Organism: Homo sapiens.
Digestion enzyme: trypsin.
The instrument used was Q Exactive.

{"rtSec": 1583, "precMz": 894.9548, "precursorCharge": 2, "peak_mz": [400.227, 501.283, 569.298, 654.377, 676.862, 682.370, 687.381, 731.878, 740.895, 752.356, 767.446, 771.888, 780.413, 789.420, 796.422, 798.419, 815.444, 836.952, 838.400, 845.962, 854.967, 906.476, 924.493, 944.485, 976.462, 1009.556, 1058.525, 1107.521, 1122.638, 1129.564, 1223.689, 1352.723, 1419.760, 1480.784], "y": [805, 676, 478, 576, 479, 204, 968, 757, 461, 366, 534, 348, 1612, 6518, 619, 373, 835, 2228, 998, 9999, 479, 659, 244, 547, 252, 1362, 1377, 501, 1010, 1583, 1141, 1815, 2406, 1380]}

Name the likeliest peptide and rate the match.
IPQETLNQINKAS(+79.97)PR
Probability correct: 99%
Other contenders: none in contention

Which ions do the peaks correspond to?
752.356,y6
1107.521,y9
838.400,y14(2+)
569.298,b5
682.370,b6
796.422,b7
924.493,b8
654.377,y6-H3PO4
767.446,y7-H3PO4
976.462,y8-NH3
1009.556,y9-H3PO4
1122.638,y10-H3PO4
1223.689,y11-H3PO4
1352.723,y12-H3PO4
676.862,y12-H3PO4(2+)
1480.784,y13-H3PO4
740.895,y13-H3PO4(2+)
789.420,y14-H3PO4(2+)
906.476,b8-H2O
1419.760,b13-H3PO4
845.962,precursor-H3PO4(2+)

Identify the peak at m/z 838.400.
m/z 838.400 is due to y14(2+), that is, the last 14 residues (PQETLNQINKASPR), charge 2+.

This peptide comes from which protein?
Translocon-associated protein subunit alpha (SSR1, P43307), residues 256 to 270.

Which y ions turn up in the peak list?
y6, y9 and y14.

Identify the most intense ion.
The peak at m/z 845.962 is assigned to precursor-H3PO4(2+), which represents the whole peptide after loss of phosphoric acid.